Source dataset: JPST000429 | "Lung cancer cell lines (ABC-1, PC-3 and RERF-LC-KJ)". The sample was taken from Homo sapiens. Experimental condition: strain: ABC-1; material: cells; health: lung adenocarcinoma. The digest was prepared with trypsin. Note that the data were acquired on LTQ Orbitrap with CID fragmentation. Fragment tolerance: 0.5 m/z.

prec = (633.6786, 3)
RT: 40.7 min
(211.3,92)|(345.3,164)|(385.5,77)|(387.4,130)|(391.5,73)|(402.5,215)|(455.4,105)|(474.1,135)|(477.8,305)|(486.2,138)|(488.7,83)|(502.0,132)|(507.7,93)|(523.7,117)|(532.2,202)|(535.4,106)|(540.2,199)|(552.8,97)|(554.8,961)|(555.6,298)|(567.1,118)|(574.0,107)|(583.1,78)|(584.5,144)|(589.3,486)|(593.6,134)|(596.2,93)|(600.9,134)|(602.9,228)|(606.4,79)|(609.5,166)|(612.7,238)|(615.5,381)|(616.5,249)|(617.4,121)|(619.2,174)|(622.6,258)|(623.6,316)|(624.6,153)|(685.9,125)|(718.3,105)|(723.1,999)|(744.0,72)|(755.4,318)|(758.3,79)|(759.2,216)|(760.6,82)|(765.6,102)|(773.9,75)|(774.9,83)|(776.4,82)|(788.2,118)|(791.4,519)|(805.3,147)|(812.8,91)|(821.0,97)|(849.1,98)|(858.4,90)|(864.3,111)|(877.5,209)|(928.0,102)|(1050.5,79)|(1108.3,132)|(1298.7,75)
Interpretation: ALAQAPAPAPGPAQGPLPM[Oxidation]K
Conf.: probable, 90%
Alternatives: none
PTMs: oxidation on M19 | Molecular formula: C85H139N23O24S | Precursor error: +2.9 ppm | Share of listed intensity explained: 36% | Cleavages seen: 8 of 19 | From protein: Specifically androgen-regulated gene protein (SARG, Q9BW04) | Residues: 409-428 | Residues whose order the peaks leave open: A1-L2, A3-Q4, P6-A7, P8-A9, P10-G11, P12-G15, P16-L17, P18-K20
Fragment assignments: y15++ at 723.1; y11++ at 554.8; b9 at 791.4; b17++ at 755.4; b7 at 623.6; y9++ at 477.8; b7 isotope at 624.6; y4-H2O at 486.2; b5 at 455.4; y18++ at 858.4; y16++ at 758.3; b7-NH3 at 606.4; b15 at 1298.7; y3 at 391.5